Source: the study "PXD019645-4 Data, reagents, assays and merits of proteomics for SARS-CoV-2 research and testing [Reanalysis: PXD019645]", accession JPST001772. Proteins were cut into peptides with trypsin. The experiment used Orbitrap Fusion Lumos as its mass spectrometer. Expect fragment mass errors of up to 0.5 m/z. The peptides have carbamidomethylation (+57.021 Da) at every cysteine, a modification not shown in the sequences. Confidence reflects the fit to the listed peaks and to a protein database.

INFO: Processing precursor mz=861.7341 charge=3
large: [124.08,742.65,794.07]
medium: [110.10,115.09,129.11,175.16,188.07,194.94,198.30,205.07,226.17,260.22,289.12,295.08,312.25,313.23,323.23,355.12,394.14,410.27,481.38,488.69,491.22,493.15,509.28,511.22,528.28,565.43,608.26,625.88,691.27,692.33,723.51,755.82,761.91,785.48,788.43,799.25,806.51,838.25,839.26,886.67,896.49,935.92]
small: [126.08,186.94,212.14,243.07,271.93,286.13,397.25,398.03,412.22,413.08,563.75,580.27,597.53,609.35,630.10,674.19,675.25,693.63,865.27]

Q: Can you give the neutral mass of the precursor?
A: The calculation (m/z − 1.00728) × 3 returns 2582.180 Da.

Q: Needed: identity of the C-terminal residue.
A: Arginine (R)

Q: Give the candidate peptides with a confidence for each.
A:
* GM[Oxidation]PPQSVVCKPQEPGHFYSEHR	99%

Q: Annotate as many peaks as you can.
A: {"y20+++": 794.07, "y12++": 742.65, "y9++": 565.43, "y2": 312.25, "y14++": 886.67, "y5": 691.27, "y1": 175.16, "b2": 205.07, "immonium H": 110.10, "y6": 838.25, "b5-H2O": 509.28, "y13++": 806.51, "y15++": 935.92, "y4": 528.28, "y5 isotope": 692.33, "y4-NH3": 511.22}

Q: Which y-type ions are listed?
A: y1, y2, y4, y5, y6, y9, y12, y13, y14, y15 and y20.

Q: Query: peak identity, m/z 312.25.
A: The identity of the m/z 312.25 peak is y2: the last 2 residues (HR), charge 1+.